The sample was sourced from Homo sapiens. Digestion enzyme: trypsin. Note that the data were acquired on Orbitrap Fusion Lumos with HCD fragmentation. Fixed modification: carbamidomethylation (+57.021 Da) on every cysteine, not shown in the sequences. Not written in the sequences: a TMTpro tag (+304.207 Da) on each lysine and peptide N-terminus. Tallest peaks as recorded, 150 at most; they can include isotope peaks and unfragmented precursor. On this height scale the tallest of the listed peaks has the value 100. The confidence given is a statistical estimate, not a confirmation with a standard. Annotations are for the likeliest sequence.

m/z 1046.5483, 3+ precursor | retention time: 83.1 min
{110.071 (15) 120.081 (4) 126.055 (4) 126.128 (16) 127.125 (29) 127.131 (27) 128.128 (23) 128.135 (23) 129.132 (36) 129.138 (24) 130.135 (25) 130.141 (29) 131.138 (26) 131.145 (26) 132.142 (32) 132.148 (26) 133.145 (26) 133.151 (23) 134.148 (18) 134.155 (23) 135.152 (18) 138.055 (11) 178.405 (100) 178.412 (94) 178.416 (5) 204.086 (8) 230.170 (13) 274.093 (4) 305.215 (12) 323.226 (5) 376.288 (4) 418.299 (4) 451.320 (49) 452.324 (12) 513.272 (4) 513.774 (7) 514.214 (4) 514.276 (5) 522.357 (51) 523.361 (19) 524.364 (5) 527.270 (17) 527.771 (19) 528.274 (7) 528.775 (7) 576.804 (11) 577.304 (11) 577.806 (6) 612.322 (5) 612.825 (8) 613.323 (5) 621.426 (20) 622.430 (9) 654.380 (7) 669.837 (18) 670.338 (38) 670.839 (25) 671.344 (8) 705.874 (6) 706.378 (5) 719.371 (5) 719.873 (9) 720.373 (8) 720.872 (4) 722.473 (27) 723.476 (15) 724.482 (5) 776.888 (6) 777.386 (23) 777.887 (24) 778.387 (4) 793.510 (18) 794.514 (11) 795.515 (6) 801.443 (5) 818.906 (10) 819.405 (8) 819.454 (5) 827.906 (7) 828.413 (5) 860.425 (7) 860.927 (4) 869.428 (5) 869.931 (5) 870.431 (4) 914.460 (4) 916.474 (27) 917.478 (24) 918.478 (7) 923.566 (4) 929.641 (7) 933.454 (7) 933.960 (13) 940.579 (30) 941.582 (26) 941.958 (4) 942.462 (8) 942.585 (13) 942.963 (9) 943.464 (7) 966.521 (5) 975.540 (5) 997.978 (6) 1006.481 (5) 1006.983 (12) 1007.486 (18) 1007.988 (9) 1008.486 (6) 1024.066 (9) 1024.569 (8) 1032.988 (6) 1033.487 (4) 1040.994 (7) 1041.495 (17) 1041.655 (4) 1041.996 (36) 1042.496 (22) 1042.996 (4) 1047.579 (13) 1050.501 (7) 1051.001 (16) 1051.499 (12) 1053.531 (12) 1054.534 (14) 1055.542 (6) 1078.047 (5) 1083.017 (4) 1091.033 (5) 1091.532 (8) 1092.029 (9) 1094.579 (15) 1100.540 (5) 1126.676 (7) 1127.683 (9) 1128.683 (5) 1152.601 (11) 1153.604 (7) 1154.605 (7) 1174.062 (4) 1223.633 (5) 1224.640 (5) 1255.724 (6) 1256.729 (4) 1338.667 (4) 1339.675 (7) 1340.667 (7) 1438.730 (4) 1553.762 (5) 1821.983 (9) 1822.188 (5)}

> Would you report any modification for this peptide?
The answer is no.

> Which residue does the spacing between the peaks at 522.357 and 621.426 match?
It works out to 99.069, which fits valine (V) (residue mass 99.068).

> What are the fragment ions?
110.071 imm. H, 120.081 imm. F, 126.128 reporter ion, 127.125 reporter ion, 127.131 reporter ion, 128.128 reporter ion, 128.135 reporter ion, 129.132 reporter ion, 129.138 reporter ion, 130.135 reporter ion, 130.141 reporter ion, 131.138 reporter ion, 131.145 reporter ion, 132.142 reporter ion, 132.148 reporter ion, 133.145 reporter ion, 133.151 reporter ion, 134.148 reporter ion, 134.155 reporter ion, 135.152 reporter ion, 305.215 cleaved tag, 451.320 y1, 452.324 y1 M+1, 522.357 y2, 523.361 y2 M+1, 524.364 y2 M+2, 527.270 b6^2, 527.771 b6^2 M+1, 528.274 b6^2 M+2, 528.775 b6^2 M+3, 576.804 b7^2, 577.304 b7^2 M+1, 577.806 b7^2 M+2, 612.322 b8^2, 621.426 y3, 622.430 y3 M+1, 654.380 b3, 669.837 b9^2, 719.371 b10^2, 719.873 b10^2 M+1, 720.373 b10^2 M+2, 720.872 b10^2 M+3, 722.473 y4, 723.476 y4 M+1, 724.482 y4 M+2, 776.888 b11^2, 793.510 y5, 794.514 y5 M+1, 795.515 y5 M+2, 801.443 b4, 916.474 b5, 917.478 b5 M+1, 918.478 b5 M+2, 933.454 b14-NH3^2, 933.960 b14-NH3^2 M+1, 940.579 y6, 941.582 y6 M+1, 941.958 b14^2, 942.462 b14^2 M+1, 942.585 y6 M+2, 942.963 b14^2 M+2, 943.464 b14^2 M+3, 997.978 b15-NH3^2, 1006.481 b15^2, 1006.983 b15^2 M+1, 1007.486 b15^2 M+2, 1007.988 b15^2 M+3, 1040.994 b16-H2O^2, 1041.495 b16-NH3^2, 1041.996 b16-NH3^2 M+1, 1042.496 b16-NH3^2 M+2, 1042.996 b16-NH3^2 M+3, 1053.531 b6, 1054.534 b6 M+1, 1055.542 b6 M+2, 1126.676 y8, 1127.683 y8 M+1, 1128.683 y8 M+2, 1152.601 b7, 1153.604 b7 M+1, 1154.605 b7 M+2, 1223.633 b8, 1224.640 b8 M+1, 1255.724 y9, 1256.729 y9 M+1, 1338.667 b9, 1339.675 b9 M+1, 1340.667 b9 M+2

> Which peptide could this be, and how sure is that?
TFTFDHVADVDTTQESVFATVAK (99%)

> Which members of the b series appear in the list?
b3, b4, b5, b6, b7, b8, b9, b10, b11, b14 and b15.

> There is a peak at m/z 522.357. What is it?
You are looking at y2 at m/z 522.357, which corresponds to the last 2 residues (AK), charge 1+.

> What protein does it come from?
Kinesin-like protein KIF15 (KIF15, Q9NS87), residues 69 to 91.

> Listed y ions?
y1, y2, y3, y4, y5, y6, y8 and y9.